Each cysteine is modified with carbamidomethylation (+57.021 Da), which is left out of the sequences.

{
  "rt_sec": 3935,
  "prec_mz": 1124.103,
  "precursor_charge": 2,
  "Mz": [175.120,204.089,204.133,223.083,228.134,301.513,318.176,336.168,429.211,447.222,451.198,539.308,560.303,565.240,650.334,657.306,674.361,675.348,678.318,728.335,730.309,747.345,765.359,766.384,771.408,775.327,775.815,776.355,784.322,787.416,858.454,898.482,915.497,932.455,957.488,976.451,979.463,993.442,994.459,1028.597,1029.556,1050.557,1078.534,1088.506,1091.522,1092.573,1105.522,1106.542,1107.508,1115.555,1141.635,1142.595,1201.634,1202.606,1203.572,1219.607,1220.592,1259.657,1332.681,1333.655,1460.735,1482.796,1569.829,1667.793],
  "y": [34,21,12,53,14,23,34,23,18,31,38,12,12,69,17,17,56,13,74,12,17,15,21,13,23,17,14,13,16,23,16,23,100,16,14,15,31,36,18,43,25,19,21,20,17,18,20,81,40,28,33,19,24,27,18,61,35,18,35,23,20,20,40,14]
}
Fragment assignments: 204.133 (y2); 223.083 (b2); 228.134 (internal NI); 318.176 (y3); 336.168 (b3); 429.211 (y4-H2O); 447.222 (y4); 451.198 (b4); 560.303 (y5); 565.240 (b5); 678.318 (b6); 747.345 (b7-H2O); 765.359 (b7); 787.416 (y7); 858.454 (y8); 915.497 (y9); 993.442 (b9); 1078.534 (a10); 1088.506 (b10-H2O); 1106.542 (b10); 1115.555 (precursor-NH3++); 1141.635 (y11); 1219.607 (b11); 1332.681 (b12); 1460.735 (b14); 1569.829 (y15)
Putative peptide: [+27.9949]-GHLDNISNNLLIGAINIENGK (high, 85%)
Chemical formula: C96H159N29O33
Cleavages seen: 16 of 20
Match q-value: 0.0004
Source protein: Aconitate hydratase, mitochondrial (ACO2, Q99798)
Measured neutral mass: 2246.191 Da
Stretches of unproven order: G1-H2, I15-N16, G20-K21

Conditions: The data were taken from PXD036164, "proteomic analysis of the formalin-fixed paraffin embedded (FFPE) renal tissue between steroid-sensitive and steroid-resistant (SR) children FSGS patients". The sample derives from Homo sapiens. Cleavage enzyme: trypsin. The spectra come from Q Exactive HF, and fragmentation was by HCD.